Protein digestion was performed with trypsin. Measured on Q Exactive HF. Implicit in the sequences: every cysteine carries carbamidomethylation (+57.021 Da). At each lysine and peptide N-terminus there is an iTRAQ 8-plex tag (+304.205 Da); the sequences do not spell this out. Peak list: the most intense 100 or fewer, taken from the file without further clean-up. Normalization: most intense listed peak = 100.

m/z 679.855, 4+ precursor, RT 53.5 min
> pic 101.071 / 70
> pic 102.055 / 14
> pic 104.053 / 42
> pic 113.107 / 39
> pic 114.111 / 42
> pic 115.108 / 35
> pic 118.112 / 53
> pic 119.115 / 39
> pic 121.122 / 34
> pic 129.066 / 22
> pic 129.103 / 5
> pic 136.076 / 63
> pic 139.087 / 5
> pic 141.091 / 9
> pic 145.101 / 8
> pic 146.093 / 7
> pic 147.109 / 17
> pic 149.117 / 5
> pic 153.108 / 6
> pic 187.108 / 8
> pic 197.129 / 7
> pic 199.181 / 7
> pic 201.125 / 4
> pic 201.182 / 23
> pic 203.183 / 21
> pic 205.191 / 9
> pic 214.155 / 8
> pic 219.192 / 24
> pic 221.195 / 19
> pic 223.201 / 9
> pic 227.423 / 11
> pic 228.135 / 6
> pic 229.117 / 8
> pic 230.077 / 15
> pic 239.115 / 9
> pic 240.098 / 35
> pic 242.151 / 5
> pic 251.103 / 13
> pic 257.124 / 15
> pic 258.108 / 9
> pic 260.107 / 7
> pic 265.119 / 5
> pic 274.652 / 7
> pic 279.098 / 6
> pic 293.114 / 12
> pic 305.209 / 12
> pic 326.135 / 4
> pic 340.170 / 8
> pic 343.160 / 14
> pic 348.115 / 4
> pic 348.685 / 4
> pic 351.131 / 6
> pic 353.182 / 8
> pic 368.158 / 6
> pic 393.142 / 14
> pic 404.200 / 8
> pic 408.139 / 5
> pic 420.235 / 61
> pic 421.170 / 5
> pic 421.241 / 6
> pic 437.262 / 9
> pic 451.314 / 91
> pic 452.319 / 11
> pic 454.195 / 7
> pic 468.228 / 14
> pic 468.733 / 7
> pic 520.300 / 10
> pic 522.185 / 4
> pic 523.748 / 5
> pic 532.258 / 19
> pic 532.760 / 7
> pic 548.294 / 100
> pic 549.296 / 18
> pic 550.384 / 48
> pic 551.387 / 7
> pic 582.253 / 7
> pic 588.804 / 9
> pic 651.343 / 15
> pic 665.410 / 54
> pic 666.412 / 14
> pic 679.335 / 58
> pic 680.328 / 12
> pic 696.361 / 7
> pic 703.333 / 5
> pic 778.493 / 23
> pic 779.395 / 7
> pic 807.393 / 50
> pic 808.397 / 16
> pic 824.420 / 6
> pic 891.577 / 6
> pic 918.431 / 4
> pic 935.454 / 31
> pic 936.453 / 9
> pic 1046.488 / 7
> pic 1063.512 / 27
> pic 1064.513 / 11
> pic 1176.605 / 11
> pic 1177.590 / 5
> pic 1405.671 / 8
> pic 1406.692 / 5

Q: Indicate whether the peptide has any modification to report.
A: No, there is none to report.

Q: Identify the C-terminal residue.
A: Lysine [K].

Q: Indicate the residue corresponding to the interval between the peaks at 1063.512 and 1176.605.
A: Gap 113.093: leucine or isoleucine (L/I), residue mass 113.084.

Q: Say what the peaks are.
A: 101.07 (imm. Q), 102.06 (imm. E), 104.05 (imm. M), 113.11 (reporter), 114.11 (reporter), 115.11 (reporter), 118.11 (reporter), 119.12 (reporter), 121.12 (reporter), 136.08 (imm. Y), 214.16 (int(QL-CO)), 228.14 (int(LN)), 229.12 (int(LD)), 230.08 (int(ND)), 240.10 (int(EQ-H2O)), 242.15 (int(QL)), 251.10 (int(DY-CO)), 257.12 (int(QQ)), 258.11 (int(EQ)), 260.11 (int(QM)), 265.12 (int(YE-CO)), 279.10 (int(DY)), 293.11 (int(YE)), 305.21 (tag ion), 343.16 (int(LND)), 393.14 (int(NDY)), 408.14 (int(DYE)), 420.24 (b1), 421.17 (int(YEQ)), 421.24 (b1 M+1), 451.31 (y1), 452.32 (y1 M+1), 520.30 (a2), 548.29 (b2), 549.30 (b2 M+1), 550.38 (y2), 551.39 (y2 M+1), 651.34 (a3), 665.41 (y3), 666.41 (y3 M+1), 778.49 (y4), 779.40 (a4), 807.39 (b4), 808.40 (b4 M+1), 891.58 (y5), 918.43 (b5-NH3), 935.45 (b5), 936.45 (b5 M+1), 1046.49 (b6-NH3), 1063.51 (b6), 1064.51 (b6 M+1), 1176.61 (b7), 1405.67 (b9)

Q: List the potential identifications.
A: DQMQQQLNDYEQLLDVK (99%)

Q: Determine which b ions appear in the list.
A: b1, b2, b4, b5, b6, b7 and b9.

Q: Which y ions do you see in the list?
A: y1, y2, y3, y4 and y5.

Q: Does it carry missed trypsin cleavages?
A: No missed sites.

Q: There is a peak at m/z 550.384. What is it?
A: Assignment for m/z 550.384: y2, i.e. the last 2 residues (VK), charge 1+.